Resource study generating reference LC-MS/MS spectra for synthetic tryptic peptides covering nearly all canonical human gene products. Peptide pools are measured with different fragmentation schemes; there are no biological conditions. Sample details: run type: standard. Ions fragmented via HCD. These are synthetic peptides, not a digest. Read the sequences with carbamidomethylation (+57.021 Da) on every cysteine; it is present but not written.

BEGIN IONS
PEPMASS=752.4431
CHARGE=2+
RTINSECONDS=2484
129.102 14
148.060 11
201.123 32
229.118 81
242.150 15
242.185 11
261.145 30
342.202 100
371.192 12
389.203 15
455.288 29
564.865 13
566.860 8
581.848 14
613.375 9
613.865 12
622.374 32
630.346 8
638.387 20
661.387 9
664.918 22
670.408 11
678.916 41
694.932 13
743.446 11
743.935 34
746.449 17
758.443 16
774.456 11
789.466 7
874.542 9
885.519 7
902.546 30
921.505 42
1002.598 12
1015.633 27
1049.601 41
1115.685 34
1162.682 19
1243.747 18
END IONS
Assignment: DLLLKYKQIQLE (0.99)
Calculated mass: 1502.8708 Da
Precursor error: +0.5 ppm
Intensity explained: 82%
Measured neutral mass: 1502.872 Da
Matched peaks: 148.06: y1; 201.12: a2; 229.12: b2; 242.15: int QI; 242.19: int LK; 261.15: y2; 342.20: b3; 371.19: y3-H2O; 389.20: y3; 455.29: b4; 581.85: y9 2+; 613.38: b10-H2O 2+; 613.87: b10-NH3 2+; 622.37: b10 2+; 630.35: y5; 638.39: y10 2+; 670.41: b11-NH3 2+; 678.92: b11 2+; 694.93: y11 2+; 743.94: p-NH3 2+; 746.45: b6; 758.44: y6; 874.54: b7; 921.51: y7; 1002.60: b8; 1049.60: y8; 1115.69: b9; 1162.68: y9; 1243.75: b10